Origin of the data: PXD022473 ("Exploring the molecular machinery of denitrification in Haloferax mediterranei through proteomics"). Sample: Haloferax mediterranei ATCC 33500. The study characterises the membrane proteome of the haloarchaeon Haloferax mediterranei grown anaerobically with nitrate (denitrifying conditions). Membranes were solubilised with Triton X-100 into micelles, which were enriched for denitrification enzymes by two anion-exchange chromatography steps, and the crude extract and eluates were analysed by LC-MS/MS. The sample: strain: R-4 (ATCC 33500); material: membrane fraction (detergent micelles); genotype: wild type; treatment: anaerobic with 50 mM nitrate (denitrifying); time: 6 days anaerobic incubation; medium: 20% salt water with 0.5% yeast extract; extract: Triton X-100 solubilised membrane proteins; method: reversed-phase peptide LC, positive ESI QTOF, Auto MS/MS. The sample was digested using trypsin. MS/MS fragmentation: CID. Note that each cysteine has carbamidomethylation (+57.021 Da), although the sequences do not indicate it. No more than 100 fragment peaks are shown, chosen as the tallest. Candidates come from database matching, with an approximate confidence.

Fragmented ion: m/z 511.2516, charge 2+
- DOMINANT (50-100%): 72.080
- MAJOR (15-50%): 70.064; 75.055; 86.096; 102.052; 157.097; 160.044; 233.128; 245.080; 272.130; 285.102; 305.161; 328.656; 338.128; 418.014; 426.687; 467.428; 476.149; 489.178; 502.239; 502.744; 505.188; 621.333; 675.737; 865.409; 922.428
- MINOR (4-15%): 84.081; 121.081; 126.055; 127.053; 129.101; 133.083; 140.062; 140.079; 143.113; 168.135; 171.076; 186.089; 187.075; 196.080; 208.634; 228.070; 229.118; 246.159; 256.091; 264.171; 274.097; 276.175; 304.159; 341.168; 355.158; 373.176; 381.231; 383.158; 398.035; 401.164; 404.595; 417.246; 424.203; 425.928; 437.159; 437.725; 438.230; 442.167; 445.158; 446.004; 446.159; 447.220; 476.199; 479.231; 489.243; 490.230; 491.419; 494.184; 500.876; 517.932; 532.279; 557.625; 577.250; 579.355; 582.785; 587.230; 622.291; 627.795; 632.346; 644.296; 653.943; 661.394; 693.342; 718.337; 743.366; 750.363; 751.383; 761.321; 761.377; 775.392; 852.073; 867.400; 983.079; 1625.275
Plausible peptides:
#1 VGDEGFLRE, 0.99
Elemental formula: C44H68N12O16 | Monoisotopic mass: 1020.4876 Da | Mass error: +1.0 ppm | Share of listed intensity explained: 30% | Backbone bonds with an ion: 7 of 8 | Observed mass: 1020.489 Da | Order not shown by the fragments: G5-F6
Peak identities: {"72.080": "imm V", "86.096": "imm L/I", "129.101": "a(2)", "157.097": "b(2)", "304.159": "y(2)", "383.158": "b(4)-H2O", "401.164": "b(4)", "417.246": "y(3)", "424.203": "y(7)-H2O 2+", "437.725": "b(8) 2+", "447.220": "EGFL internal", "502.239": "prec-H2O 2+", "502.744": "prec-NH3 2+", "621.333": "y(5)", "718.337": "b(7)", "750.363": "y(6)", "865.409": "y(7)", "922.428": "y(8)"}